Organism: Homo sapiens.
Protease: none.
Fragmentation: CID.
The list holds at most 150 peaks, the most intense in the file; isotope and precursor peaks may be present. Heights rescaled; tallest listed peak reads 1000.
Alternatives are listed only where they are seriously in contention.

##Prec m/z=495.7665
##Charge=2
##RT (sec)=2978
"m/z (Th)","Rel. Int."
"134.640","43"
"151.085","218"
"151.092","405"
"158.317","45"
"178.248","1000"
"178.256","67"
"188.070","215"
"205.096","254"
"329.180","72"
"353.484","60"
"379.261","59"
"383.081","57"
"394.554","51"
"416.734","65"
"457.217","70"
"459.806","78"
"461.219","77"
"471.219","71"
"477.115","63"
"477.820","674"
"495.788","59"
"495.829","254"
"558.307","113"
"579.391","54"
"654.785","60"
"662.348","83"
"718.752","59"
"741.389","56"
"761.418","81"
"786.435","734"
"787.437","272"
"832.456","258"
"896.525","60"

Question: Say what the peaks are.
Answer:
205.096: y1
662.348: y5
761.418: y6
832.456: y7
416.734: y7²⁺
329.180: b4
786.435: b8
787.437: b8 iso1

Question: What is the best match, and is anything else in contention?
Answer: SAAVKDTLW
Confidence: firm